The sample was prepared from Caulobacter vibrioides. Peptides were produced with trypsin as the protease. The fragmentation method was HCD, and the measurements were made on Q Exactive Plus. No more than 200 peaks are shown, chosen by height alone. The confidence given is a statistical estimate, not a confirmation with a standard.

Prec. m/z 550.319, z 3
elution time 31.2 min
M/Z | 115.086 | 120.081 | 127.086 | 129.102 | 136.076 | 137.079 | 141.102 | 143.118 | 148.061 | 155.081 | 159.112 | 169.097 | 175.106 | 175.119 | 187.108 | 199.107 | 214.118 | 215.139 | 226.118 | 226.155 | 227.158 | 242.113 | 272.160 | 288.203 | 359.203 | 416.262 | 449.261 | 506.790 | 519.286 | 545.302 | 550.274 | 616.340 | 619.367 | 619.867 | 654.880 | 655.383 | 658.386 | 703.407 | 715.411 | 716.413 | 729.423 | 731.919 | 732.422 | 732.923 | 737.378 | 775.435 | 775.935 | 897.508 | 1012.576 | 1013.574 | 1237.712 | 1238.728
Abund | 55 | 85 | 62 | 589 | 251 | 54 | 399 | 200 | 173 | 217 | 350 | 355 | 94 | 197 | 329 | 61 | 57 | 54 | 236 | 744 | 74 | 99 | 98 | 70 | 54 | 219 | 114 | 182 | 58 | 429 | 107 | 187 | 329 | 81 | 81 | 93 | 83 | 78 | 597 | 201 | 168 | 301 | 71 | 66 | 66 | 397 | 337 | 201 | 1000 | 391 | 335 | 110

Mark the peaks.
| m/z | ion |
|---|---|
| 175.119 | y1 |
| 288.203 | y2 |
| 416.262 | y3 |
| 545.302 | y4 |
| 658.386 | y5 |
| 715.411 | y6 |
| 1012.576 | y9 |
| 506.790 | y9^2 |
| 1237.712 | y11 |
| 619.367 | y11^2 |
| 654.880 | y12^2 |
| 703.407 | y13^2 |
| 731.919 | y14^2 |
| 775.435 | y15^2 |
| 187.108 | b2 |
| 897.508 | y8-18 |
| 449.261 | y8-18^2 |
| 169.097 | b2-18 |
| 226.118 | b3-18 |
| 359.203 | b8-17^2 |
| 159.112 | a2 |
| 127.086 | int(GP-28) |
| 155.081 | int(GP) |
| 199.107 | int(PT) |
| 226.155 | int(PK) |
| 242.113 | int(SGP) |
| 227.158 | int(PK)+i |
| 619.867 | y11^2+i |
| 655.383 | y12^2+i |
| 716.413 | y6+i |
| 732.422 | y14^2+i |
| 732.923 | y14^2+2i |
| 775.935 | y15^2+i |
| 1013.574 | y9+i |

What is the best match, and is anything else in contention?
VSGPAPKPTVGLEQLR (99%)

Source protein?
Pilus assembly ATPase CpaF (cpaF, A0A0H3CDS2), residues 48 to 63.